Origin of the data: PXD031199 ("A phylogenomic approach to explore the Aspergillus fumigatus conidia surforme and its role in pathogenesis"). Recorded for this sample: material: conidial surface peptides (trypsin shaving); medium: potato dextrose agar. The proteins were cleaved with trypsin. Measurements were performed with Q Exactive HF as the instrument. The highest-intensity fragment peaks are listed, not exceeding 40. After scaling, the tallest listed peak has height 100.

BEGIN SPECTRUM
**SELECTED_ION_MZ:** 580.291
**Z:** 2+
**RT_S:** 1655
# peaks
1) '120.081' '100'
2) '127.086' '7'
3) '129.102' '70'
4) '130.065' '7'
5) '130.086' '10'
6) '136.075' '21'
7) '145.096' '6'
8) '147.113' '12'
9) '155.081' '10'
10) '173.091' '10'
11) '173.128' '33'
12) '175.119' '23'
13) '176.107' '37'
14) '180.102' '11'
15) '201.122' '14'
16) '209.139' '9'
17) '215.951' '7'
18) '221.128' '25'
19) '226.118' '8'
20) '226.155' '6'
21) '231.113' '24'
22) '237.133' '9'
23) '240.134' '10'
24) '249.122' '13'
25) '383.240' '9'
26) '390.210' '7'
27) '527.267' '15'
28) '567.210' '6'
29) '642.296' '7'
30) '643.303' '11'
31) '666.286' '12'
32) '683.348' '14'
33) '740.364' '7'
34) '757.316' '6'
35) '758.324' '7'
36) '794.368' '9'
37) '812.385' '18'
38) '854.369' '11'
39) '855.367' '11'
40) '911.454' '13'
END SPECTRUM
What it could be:
- FTVENGEHVK | 99%
Formula: C51H78N14O17
Monoisotopic mass: 1158.5669 Da
Matched intensity: 49%
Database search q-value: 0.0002
Fragment annotation: 120.08 immonium F; 129.10 y1-H2O; 221.13 a2; 231.11 b2-H2O; 812.39 y7; 683.35 y6; 911.45 y8; 249.12 b2; 147.11 y1; 130.09 y1-NH3; 383.24 y3; 794.37 y7-H2O